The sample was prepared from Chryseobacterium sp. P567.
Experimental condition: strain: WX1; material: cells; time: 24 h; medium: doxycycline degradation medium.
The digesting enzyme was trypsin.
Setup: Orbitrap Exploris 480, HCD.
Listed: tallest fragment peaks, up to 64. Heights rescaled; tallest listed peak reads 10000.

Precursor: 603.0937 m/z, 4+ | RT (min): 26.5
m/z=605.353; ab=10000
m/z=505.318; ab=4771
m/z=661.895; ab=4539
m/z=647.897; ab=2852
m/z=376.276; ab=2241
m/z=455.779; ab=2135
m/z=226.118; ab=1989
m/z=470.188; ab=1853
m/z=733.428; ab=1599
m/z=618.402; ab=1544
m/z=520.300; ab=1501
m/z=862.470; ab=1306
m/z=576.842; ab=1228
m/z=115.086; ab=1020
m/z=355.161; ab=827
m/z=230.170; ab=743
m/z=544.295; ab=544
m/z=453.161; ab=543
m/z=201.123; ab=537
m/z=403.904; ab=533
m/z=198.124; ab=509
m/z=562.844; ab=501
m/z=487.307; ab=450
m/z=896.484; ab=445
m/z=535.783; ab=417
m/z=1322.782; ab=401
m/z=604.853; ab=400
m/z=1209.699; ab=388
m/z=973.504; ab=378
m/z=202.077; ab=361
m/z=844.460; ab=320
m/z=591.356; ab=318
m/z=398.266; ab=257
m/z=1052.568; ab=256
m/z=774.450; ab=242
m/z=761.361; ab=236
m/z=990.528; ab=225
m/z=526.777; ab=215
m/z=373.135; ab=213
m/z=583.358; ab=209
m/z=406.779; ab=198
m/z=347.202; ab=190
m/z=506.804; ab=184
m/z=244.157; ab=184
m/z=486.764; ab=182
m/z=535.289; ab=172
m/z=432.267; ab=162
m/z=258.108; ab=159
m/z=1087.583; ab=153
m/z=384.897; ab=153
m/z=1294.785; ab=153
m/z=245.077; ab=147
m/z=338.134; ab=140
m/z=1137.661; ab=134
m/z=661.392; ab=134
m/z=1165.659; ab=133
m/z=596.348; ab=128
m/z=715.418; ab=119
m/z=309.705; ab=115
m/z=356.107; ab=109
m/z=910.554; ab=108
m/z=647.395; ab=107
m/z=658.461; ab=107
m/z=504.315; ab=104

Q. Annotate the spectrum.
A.
y1 +K(+229.16)	376.276
y2 +E	505.318
y3 +I	618.402
y3^2	309.705
y4 +D	733.428
y5 +E	862.470
y6 +Q	990.528
y7 +P	1087.583
y7^2	544.295
b2 +(+229.16)-AK(+229.16)	658.461
b3^2 +H	398.266
b4 +D	910.554
b4^2	455.779
b5^2 +E	520.300
b5^3	347.202
b6^2 +L	576.842
b6^3	384.897
b7 +G	1209.699
b7^2	605.353
b7^3	403.904
b8 +I	1322.782
b8^2	661.895
b10^2 +PQ	774.450
b12^2 +ED	896.484
y2-H2O	487.307
y2-H2O^2	244.157
y4-H2O	715.418
y5-H2O	844.460
y6-NH3	973.504
y6-H2O^2	486.764
y7-H2O^2	535.289
y7-NH3^2	535.783
b7-H2O^2	596.348
a8	1294.785
PQ-CO internal	198.124
PQ internal	226.118
DE internal	245.077
QE internal	258.108
PQE internal	355.161
QED internal	373.135
PQED internal	470.188
tag ion	230.170

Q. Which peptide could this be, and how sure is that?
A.
1) (+229.16)-AK(+229.16)HDELGIPQEDIEK(+229.16)	very high, 99%

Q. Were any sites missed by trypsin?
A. The sequence shows 1: after K2.